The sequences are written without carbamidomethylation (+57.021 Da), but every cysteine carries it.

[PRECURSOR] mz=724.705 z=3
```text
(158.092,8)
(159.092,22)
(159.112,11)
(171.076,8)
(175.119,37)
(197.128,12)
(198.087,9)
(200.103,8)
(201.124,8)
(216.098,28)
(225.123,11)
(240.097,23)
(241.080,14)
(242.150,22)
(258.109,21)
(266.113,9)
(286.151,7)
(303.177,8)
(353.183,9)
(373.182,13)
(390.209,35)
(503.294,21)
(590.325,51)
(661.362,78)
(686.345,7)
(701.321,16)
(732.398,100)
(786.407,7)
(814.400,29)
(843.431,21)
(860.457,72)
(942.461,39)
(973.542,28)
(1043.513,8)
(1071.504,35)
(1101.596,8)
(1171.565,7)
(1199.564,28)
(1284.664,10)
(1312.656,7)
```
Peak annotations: {"175.119": "y1 +R", "303.177": "y2 +Q", "390.209": "y3 +S", "503.294": "y4 +I", "590.325": "y5 +S", "661.362": "y6 +A", "732.398": "y7 +A", "860.457": "y8 +Q", "973.542": "y9 +L", "1101.596": "y10 +Q", "216.098": "b3 +GAS", "701.321": "b7", "814.400": "b8 +L", "942.461": "b9 +Q", "1071.504": "b10 +E", "1199.564": "b11 +Q", "1312.656": "b12 +L", "158.092": "y1-17", "286.151": "y2-17", "373.182": "y3-17", "843.431": "y8-17", "198.087": "b3-18", "786.407": "a8", "1043.513": "a10", "1171.565": "a11", "200.103": "internal-QA", "201.124": "internal-SI", "240.097": "internal-QE-18", "242.150": "internal-LQ", "258.109": "internal-QE"}
Proposed sequence: GASVDRDLQEQLQAASISQR
Conf.: firm, 99%
Modified residues: none
Elemental formula: C88H150N30O34
Matched intensity: 87%
Bonds covered: 14 of 19
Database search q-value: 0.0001
Protein match: Rho guanine nucleotide exchange factor TIAM1 (Tiam1, Q60610)
Protein positions: 1517-1536
Neutral mass: 2171.093 Da

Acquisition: Species sampled: Mus musculus. Enzyme: trypsin. Fragmentation was carried out by HCD, with Q Exactive as the instrument.